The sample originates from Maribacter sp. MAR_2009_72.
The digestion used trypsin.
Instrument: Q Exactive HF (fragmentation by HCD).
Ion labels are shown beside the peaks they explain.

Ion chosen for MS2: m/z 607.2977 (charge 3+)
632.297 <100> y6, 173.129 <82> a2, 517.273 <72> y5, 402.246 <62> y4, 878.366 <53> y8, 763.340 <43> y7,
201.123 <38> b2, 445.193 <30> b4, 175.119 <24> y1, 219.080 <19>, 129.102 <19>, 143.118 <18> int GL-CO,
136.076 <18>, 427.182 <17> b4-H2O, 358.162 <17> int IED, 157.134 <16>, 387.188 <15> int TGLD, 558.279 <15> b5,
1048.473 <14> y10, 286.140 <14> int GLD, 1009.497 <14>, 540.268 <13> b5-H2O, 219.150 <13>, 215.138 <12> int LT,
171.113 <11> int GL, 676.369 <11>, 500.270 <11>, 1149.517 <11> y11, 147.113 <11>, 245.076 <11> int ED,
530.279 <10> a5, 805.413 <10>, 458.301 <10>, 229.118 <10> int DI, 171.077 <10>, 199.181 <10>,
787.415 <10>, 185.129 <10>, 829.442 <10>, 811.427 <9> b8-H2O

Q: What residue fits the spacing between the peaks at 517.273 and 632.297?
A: Gap: 115.024 | Match: aspartate (D) | Residue mass: 115.027

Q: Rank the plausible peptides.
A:
#1 SIEDILTGLDMDN(+0.98)GAVR | 99%

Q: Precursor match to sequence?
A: Theoretical m/z 607.2963; mass error +2.4 ppm.

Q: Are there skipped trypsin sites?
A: None were missed.

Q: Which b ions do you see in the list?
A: b2, b4 and b5.